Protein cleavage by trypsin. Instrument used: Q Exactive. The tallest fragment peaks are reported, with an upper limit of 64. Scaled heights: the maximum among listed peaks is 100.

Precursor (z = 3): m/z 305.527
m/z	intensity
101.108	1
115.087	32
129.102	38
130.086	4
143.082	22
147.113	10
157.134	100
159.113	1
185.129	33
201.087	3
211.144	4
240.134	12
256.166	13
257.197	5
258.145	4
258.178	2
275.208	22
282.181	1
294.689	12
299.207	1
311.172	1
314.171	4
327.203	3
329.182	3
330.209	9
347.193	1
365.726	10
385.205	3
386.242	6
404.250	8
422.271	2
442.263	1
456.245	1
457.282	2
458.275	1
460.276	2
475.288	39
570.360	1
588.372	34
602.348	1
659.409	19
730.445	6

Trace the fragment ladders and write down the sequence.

Since the precursor at m/z 305.527 has charge 3+, its neutral mass is 913.559 Da.

y ions read from the C-terminal end; the starting point is water plus a proton (19.018):
y1 147.113: +128.095 = K
y2 275.208: +128.095 = K
y3 404.250: +129.042 = E
y4 475.288: +71.038 = A
y5 588.372: +113.084 = L/I
y6 659.409: +71.037 = A
y7 730.445: +71.036 = A
Intact peptide (MH+) less the final y ion: 184.12 = a gap (could be A + L/I, in either order)

b series, N-terminal residue first, counted from a proton (1.007):
b2 185.129: +184.122 = a gap (could be A + L/I, in either order)
b3 256.166: +71.037 = A
b4 327.203: +71.037 = A

From these steps alone: {184.122}AALAEKK. L = Leu or Ile.

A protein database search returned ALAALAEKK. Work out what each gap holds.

184.122 Da is AL, whose residues add up to 184.121.
Total: 913.560 Da calculated, 913.559 Da from the precursor.

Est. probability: 0.99
Identified fragments:
- a2, 157.134
- y4, 475.288
- y1-H2O, 129.102
- y5, 588.372
- b2, 185.129
- int. AA-CO, 115.087
- y2, 275.208
- int. AA, 143.082
- y6, 659.409
- b3, 256.166
- y5++, 294.689
- int. EK-H2O, 240.134
- y7++, 365.726
- y1, 147.113
- y6++, 330.209
- y3, 404.250
- y3-H2O, 386.242
- y7, 730.445
- y2-H2O, 257.197
- y1-NH3, 130.086
- int. EK, 258.145
- int. LAE, 314.171
- int. AE, 201.087
- int. AEK, 329.182
- b4, 327.203
- y4-H2O, 457.282
- y2-NH3, 258.178
- y8++, 422.271
- y5-H2O, 570.360
- int. LAEK, 442.263
- int. AEK-H2O, 311.172
- imm. K, 101.108
- a4, 299.207